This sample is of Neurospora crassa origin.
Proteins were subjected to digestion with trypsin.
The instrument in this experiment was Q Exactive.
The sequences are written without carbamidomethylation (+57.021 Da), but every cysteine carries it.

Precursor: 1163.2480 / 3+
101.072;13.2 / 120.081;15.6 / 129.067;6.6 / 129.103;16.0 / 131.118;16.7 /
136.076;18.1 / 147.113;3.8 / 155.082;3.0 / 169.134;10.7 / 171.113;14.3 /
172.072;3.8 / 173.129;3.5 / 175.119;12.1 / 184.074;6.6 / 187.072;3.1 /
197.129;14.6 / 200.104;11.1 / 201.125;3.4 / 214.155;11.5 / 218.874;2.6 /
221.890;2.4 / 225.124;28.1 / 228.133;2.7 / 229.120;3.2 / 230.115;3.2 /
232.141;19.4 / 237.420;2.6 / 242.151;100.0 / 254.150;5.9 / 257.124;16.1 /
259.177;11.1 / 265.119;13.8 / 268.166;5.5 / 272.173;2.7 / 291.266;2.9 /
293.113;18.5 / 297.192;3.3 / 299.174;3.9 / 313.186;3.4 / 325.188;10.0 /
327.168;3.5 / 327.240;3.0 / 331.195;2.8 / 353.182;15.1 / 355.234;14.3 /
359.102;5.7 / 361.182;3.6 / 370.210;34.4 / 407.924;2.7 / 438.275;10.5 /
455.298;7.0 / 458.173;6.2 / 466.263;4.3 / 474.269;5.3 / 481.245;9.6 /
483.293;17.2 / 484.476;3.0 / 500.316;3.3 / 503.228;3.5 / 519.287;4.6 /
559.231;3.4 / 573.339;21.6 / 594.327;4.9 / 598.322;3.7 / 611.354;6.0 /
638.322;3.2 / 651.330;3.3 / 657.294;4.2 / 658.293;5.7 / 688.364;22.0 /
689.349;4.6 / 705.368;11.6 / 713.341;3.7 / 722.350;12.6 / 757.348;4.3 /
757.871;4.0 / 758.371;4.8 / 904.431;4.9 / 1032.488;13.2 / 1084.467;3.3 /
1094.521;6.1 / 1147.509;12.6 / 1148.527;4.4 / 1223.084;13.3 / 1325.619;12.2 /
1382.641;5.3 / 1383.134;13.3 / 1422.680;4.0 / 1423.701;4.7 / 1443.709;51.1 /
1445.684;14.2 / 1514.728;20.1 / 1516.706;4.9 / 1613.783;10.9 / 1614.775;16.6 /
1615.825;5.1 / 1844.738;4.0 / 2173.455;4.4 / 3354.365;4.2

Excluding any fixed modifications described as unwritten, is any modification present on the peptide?
No reportable modification.

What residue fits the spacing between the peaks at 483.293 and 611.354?
The two peaks differ by 128.061; this matches glutamine (Q), residue mass 128.059.

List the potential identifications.
* IQLGAQIDGFGSIVCDTVVAPAKDQTDDVIEGR, probability 99%

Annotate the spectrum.
242.151 -> b2+, 1443.709 -> y13+, 370.210 -> internal QLGA, 225.124 -> b2-NH3+, 688.364 -> y6+, 573.339 -> y5+, 1514.728 -> y14+, 232.141 -> y2+, 483.293 -> b5+, 1614.775 -> y31-H2O++, 257.124 -> internal GAQ, 120.081 -> F immonium, 355.234 -> b3+, 171.113 -> internal LG, 1383.134 -> y26++ isotope, 1223.084 -> y23++, 101.072 -> Q immonium, 1032.488 -> y9+, 722.350 -> y13++, 1147.509 -> y10+, 175.119 -> y1+, 214.155 -> a2+, 200.104 -> internal AQ, 1613.783 -> y15+, 455.298 -> a5+, 129.067 -> internal GA, 1094.521 -> y20++, 611.354 -> b6+, 268.166 -> internal VAP, 1382.641 -> y26++, 474.269 -> y4+, 904.431 -> y8+, 594.327 -> b6-NH3+, 758.371 -> y14++ isotope, 466.263 -> b5-NH3+, 757.871 -> y14++, 713.341 -> y13-H2O++, 361.182 -> y3+, 173.129 -> internal SI-CO, 201.125 -> internal SI, 313.186 -> internal AQI, 297.192 -> internal PAK, 638.322 -> y11++, 230.115 -> internal QT, 229.120 -> y4-NH3++, 187.072 -> internal EG, 327.240 -> a3+

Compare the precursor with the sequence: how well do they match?
The mass error is -2.3 ppm, as the calculated m/z is 1163.2506.